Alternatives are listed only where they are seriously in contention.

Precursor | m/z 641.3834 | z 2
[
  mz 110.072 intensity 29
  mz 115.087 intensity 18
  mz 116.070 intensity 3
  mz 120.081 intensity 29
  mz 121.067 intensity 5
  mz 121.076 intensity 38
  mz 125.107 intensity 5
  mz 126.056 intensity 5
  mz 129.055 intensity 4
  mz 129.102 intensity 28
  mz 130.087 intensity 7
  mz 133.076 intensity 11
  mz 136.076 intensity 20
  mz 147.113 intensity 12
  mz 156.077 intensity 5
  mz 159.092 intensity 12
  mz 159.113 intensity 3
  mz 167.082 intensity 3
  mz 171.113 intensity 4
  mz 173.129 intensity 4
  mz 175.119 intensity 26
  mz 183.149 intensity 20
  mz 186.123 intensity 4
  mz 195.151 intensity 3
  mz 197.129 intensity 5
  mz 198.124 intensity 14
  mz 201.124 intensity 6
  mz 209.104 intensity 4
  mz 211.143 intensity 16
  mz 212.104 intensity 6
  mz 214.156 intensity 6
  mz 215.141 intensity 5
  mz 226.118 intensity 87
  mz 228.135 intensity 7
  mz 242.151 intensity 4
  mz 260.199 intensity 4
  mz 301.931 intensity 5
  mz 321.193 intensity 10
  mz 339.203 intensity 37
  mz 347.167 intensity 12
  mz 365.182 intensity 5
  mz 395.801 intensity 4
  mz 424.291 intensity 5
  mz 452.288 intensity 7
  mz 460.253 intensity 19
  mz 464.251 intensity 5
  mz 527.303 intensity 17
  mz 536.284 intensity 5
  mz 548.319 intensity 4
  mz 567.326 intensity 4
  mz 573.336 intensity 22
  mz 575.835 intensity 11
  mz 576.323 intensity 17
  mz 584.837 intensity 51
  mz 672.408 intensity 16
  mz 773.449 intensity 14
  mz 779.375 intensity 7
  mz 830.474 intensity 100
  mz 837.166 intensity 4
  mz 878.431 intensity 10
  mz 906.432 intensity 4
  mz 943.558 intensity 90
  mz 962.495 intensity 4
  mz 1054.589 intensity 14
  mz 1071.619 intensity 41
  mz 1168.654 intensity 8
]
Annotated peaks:
y1 +R 175.12
y3 +GD 347.17
y4 +I 460.25
y5 +I 573.34
y6 +V 672.41
y7 +T 773.45
y8 +G 830.47
y9 +L 943.56
y10 +Q 1071.62
y11 +P 1168.65
y11++ 584.84
b2 +IP 211.14
b3 +Q 339.20
b4 +L 452.29
y10-NH3 1054.59
y10-H2O++ 527.30
y11-H2O++ 575.84
y11-NH3++ 576.32
b3-H2O 321.19
a2 183.15
a4 424.29
LG internal 171.11
TV-CO internal 173.13
PQ-CO internal 198.12
TV internal 201.12
QL-CO internal 214.16
PQ internal 226.12
QL internal 242.15
Peptide: IPQLGTVIIGDR [almost certain]
Elemental formula: C57H100N16O17
Error: +5.5 ppm
Share of listed intensity explained: 67%
Bonds covered: 10 of 11
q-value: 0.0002
Order taken from the database: G10-D11

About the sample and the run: Digestion: trypsin. MS2 spectra: HCD, acquired on Q Exactive.